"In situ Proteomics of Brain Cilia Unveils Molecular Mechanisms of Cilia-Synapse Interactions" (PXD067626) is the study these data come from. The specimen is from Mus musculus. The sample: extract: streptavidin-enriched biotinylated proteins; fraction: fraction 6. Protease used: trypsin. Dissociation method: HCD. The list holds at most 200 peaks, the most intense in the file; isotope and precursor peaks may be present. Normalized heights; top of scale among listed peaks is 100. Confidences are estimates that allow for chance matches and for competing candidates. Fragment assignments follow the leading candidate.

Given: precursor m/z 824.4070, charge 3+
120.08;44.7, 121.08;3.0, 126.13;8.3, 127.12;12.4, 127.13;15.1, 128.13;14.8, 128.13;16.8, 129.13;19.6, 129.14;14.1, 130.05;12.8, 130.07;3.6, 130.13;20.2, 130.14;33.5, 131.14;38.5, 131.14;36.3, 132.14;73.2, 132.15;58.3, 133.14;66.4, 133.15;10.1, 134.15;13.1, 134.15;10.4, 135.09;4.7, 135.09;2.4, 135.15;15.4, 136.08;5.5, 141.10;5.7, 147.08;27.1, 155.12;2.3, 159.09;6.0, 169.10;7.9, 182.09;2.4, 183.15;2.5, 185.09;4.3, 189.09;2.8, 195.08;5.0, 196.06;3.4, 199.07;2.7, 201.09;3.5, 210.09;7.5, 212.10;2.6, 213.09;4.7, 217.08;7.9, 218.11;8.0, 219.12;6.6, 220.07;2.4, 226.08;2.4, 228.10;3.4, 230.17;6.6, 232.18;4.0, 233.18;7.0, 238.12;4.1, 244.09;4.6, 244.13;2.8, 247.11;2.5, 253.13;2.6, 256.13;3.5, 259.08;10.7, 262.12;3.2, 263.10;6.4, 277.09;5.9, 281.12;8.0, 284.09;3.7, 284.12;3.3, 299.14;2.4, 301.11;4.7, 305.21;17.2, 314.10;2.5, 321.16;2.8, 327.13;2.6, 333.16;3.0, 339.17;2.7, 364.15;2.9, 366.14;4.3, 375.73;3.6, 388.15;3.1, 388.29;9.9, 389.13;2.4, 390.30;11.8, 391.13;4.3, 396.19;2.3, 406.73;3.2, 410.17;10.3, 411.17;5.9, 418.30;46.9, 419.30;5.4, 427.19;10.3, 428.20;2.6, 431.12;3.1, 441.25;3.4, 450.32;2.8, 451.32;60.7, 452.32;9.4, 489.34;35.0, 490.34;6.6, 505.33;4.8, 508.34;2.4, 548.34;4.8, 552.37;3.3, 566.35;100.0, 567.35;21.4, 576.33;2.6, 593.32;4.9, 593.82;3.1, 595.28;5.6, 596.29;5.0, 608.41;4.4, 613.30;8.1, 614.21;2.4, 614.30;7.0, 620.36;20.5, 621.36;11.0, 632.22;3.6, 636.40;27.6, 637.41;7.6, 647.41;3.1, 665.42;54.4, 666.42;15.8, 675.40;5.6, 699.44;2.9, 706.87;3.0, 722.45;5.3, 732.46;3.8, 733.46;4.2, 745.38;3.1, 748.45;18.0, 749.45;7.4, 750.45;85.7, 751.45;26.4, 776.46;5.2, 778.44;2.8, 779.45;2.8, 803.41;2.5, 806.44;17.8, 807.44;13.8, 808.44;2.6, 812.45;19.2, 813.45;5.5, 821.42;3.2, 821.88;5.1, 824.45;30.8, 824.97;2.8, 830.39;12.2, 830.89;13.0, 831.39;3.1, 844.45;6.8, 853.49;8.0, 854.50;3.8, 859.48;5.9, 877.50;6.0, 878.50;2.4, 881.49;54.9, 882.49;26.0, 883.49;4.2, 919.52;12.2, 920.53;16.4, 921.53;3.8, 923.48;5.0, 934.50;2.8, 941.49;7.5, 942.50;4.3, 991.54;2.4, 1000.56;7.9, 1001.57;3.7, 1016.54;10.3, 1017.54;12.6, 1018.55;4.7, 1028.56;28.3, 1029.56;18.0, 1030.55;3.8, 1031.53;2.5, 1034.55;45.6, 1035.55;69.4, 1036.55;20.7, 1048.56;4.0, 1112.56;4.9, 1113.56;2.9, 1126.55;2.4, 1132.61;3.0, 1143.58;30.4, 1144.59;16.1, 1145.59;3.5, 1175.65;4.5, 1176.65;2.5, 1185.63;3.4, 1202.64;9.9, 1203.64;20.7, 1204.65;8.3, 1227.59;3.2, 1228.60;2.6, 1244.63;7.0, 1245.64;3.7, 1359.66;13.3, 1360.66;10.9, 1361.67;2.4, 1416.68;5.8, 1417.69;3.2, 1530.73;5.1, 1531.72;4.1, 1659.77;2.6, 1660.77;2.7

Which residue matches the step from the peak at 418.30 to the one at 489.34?
A residue mass of 71.04, that of alanine (A), matches the observed gap of 71.04.

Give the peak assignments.
y1 = 451.32; y2 = 566.35; y3 = 665.42; y4 = 812.45; y4 2+ = 406.73; y5 = 941.49; y7 = 1112.56; y8 = 1227.59; b1 = 418.30; b2 = 489.34; b3 = 636.40; b4 = 750.45; b5 = 881.49; b6 = 1028.56; b7 = 1143.58; b8 = 1244.63; b9 = 1359.66; b10 = 1416.68; b11 = 1530.73; b12 = 1659.77; y2-H2O = 548.34; y3-H2O = 647.41; y4-CH4SO = 748.45; y5-CH4SO = 877.50; y5-H2O = 923.48; y6-CH4SO = 991.54; y7-CH4SO = 1048.56; b7-NH3 = 1126.55; a1 = 390.30; a3 = 608.41; a4 = 722.45; a5 = 853.49; a6 = 1000.56; int(DT-CO) = 189.09; int(DT-H2O) = 199.07; int(DT) = 217.08; int(M(+15.99)V-CO) = 219.12; int(NE-H2O) = 226.08; int(NE) = 244.09; int(M(+15.99)V) = 247.11; int(EM(+15.99)-H2O) = 259.08; int(FN) = 262.12; int(FD) = 263.10; int(EM(+15.99)) = 277.09; int(GNE) = 301.11; int(AFN) = 333.16; int(FDT) = 364.15; int(TDGN) = 388.15; int(DTDG) = 389.13; int(NEM(+15.99)) = 391.13; imm(F) = 120.08; cleaved tag = 305.21; tag reporter = 126.13; tag reporter = 127.12; tag reporter = 127.13; tag reporter = 128.13; tag reporter = 128.13; tag reporter = 129.13; tag reporter = 129.14; tag reporter = 130.13; tag reporter = 130.14; tag reporter = 131.14; tag reporter = 131.14; tag reporter = 132.14; tag reporter = 132.15; tag reporter = 133.14; tag reporter = 133.15; tag reporter = 134.15; tag reporter = 134.15; tag reporter = 135.15; imm(F) 13C = 121.08; b1 13C = 419.30; y1 13C = 452.32; b2 13C = 490.34; y2 13C = 567.35; b3 13C = 637.41; y3 13C = 666.42; y4-CH4SO 13C = 749.45; b4 13C = 751.45; y4 13C = 813.45; a5 13C = 854.50; y5-CH4SO 13C = 878.50; b5 13C = 882.49; b5 13C2 = 883.49; y5 13C = 942.50; a6 13C = 1001.57; b6 13C = 1029.56; b6 13C2 = 1030.55; y7 13C = 1113.56; b7 13C = 1144.59; b7 13C2 = 1145.59; y8 13C = 1228.60; b8 13C = 1245.64; b9 13C = 1360.66; b9 13C2 = 1361.67; b10 13C = 1417.69; b11 13C = 1531.72; b12 13C = 1660.77

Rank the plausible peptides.
(+304.21)-IAFNMFDTDGNEM(+15.99)VDK(+304.21)
Est. probability: 0.99

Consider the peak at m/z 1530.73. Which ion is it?
m/z 1530.73 = b11; the first 11 residues (IAFNMFDTDGN), charge 1+.

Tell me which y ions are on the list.
y1, y2, y3, y4, y5, y7 and y8.